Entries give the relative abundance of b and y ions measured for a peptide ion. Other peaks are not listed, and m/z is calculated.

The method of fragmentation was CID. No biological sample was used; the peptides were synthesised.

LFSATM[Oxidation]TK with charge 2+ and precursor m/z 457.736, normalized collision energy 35
[147.113,1] "y1"
[248.160,1] "y2"
[261.160,37] "b2"
[284.144,1] "y5++"
[327.660,1] "y6++"
[348.192,4] "b3"
[395.196,1] "y3"
[401.194,5] "y7++"
[419.229,1] "b4"
[496.244,6] "y4"
[520.277,1] "b5"
[567.281,7] "y5"
[654.313,100] "y6"
[667.312,1] "b6"
[768.360,1] "b7"
[801.381,4] "y7"

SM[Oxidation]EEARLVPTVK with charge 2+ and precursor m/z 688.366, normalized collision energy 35
[235.075,1] "b2"
[246.181,1] "y2"
[347.229,1] "y3"
[360.653,1] "b6++"
[364.117,1] "b3"
[417.195,1] "b7++"
[442.290,1] "y8++"
[444.282,14] "y4"
[466.729,1] "b8++"
[493.160,1] "b4"
[506.811,1] "y9++"
[515.255,1] "b9++"
[543.350,1] "y5"
[564.197,1] "b5"
[565.779,2] "b10++"
[571.332,1] "y10++"
[615.313,1] "b11++"
[656.434,100] "y6"
[720.298,1] "b6"
[812.535,1] "y7"
[833.382,2] "b7"
[883.572,2] "y8"
[932.451,24] "b8"
[1012.615,1] "y9"
[1029.503,1] "b9"
[1130.551,2] "b10"
[1141.658,1] "y10"
[1229.620,4] "b11"
[1288.693,1] "y11"

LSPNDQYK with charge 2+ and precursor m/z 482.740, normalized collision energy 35
[147.113,1] "y1"
[201.123,7] "b2"
[277.134,1] "y4++"
[298.176,1] "b3"
[310.176,1] "y2"
[334.156,1] "y5++"
[382.682,100] "y6++"
[412.219,1] "b4"
[527.246,1] "b5"
[553.262,1] "y4"
[655.305,1] "b6"
[667.305,5] "y5"
[764.357,30] "y6"
[818.368,1] "b7"
[851.389,1] "y7"

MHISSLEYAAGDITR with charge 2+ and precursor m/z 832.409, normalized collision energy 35
[269.107,36] "b2"
[276.167,3] "y2"
[352.190,1] "y7++"
[382.191,36] "b3"
[389.251,13] "y3"
[399.694,1] "b7++"
[469.223,8] "b4"
[481.226,1] "b8++"
[498.243,1] "y9++"
[504.278,9] "y4"
[552.263,1] "b10++"
[556.255,7] "b5"
[561.299,39] "y5"
[598.301,1] "y11++"
[632.336,43] "y6"
[638.287,1] "b12++"
[669.339,22] "b6"
[698.359,1] "y13++"
[703.373,43] "y7"
[745.353,1] "b14++"
[766.889,26] "y14++"
[798.381,38] "b7"
[866.437,60] "y8"
[961.445,30] "b8"
[995.479,58] "y9"
[1032.482,36] "b9"
[1103.519,37] "b10"
[1108.563,32] "y10"
[1160.541,9] "b11"
[1195.595,33] "y11"
[1275.567,10] "b12"
[1282.627,100] "y12"
[1388.651,6] "b13"
[1395.711,80] "y13"
[1489.699,5] "b14"
[1532.770,1] "y14"

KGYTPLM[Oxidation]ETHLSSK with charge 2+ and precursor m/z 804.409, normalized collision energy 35
[234.145,2] "y2"
[321.177,23] "y3"
[349.187,6] "b3"
[401.209,2] "y7++"
[404.207,2] "b7++"
[434.261,16] "y4"
[450.235,23] "b4"
[468.728,1] "b8++"
[474.726,2] "y8++"
[519.252,2] "b9++"
[531.268,1] "y9++"
[571.320,15] "y5"
[579.795,40] "y10++"
[587.782,11] "b10++"
[630.319,22] "y11++"
[644.324,26] "b11++"
[660.372,7] "b6"
[672.367,22] "y6"
[687.840,23] "b12++"
[711.850,11] "y12++"
[731.356,42] "b13++"
[740.361,100] "y13++"
[807.407,1] "b7"
[936.450,15] "b8"
[948.445,10] "y8"
[1037.497,11] "b9"
[1061.530,4] "y9"
[1158.582,87] "y10"
[1174.556,14] "b10"
[1259.630,16] "y11"
[1287.640,27] "b11"
[1374.672,6] "b12"
[1422.693,2] "y12"
[1461.704,2] "b13"
[1479.715,8] "y13"

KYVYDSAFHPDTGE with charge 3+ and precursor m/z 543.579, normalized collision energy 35
[196.121,1] "b3++"
[205.082,3] "y2"
[292.166,1] "b2"
[306.130,1] "y3"
[328.138,1] "y6++"
[335.166,1] "b5++"
[378.682,1] "b6++"
[391.234,2] "b3"
[401.672,1] "y7++"
[414.200,3] "b7++"
[421.157,1] "y4"
[437.190,1] "y8++"
[480.707,1] "y9++"
[487.735,1] "b8++"
[518.209,2] "y5"
[538.220,1] "y10++"
[554.297,1] "b4"
[556.264,6] "b9++"
[604.790,1] "b10++"
[619.752,1] "y11++"
[655.268,1] "y6"
[662.304,8] "b11++"
[669.286,3] "y12++"
[669.324,3] "b5"
[712.828,18] "b12++"
[741.338,100] "b13++"
[750.818,2] "y13++"
[756.356,3] "b6"
[802.337,5] "y7"
[827.393,2] "b7"
[873.374,1] "y8"
[960.406,1] "y9"
[974.462,1] "b8"
[1075.433,1] "y10"
[1111.521,1] "b9"
[1238.496,1] "y11"
[1323.600,1] "b11"
[1337.564,1] "y12"

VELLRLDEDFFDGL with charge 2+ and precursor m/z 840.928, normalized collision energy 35
[304.150,18] "y3"
[342.202,8] "b3"
[420.253,2] "b7++"
[451.219,35] "y4"
[455.286,4] "b4"
[542.288,15] "b9++"
[598.287,21] "y5"
[611.388,25] "b5"
[615.822,7] "b10++"
[670.330,12] "y11++"
[689.356,14] "b11++"
[713.314,14] "y6"
[724.472,26] "b6"
[746.870,29] "b12++"
[775.380,100] "b13++"
[791.393,36] "y13++"
[957.384,11] "y8"
[968.541,27] "b8"
[1070.468,11] "y9"
[1083.568,24] "b9"
[1226.569,6] "y10"
[1230.636,51] "b10"
[1339.653,4] "y11"
[1377.705,58] "b11"
[1452.737,3] "y12"
[1549.753,2] "b13"
[1581.780,1] "y13"

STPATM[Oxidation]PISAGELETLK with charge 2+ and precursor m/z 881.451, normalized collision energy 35
[260.197,1] "y2"
[357.177,1] "b4"
[361.245,1] "y3"
[430.740,1] "y8++"
[458.225,1] "b5"
[474.256,1] "y9++"
[490.287,1] "y4"
[530.798,1] "y10++"
[579.324,1] "y11++"
[603.371,1] "y5"
[605.260,3] "b6"
[652.842,1] "y12++"
[702.313,1] "b7"
[703.366,1] "y13++"
[732.414,1] "y6"
[738.884,1] "y14++"
[787.411,100] "y15++"
[789.435,4] "y7"
[815.397,2] "b8"
[837.935,1] "y16++"
[860.472,2] "y8"
[902.429,1] "b9"
[947.504,5] "y9"
[973.466,1] "b10"
[1030.487,1] "b11"
[1060.589,1] "y10"
[1157.641,27] "y11"
[1159.530,1] "b12"
[1272.614,1] "b13"
[1304.677,4] "y12"
[1401.657,1] "b14"
[1405.724,2] "y13"
[1476.761,1] "y14"
[1502.704,1] "b15"
[1573.814,1] "y15"
[1615.788,1] "b16"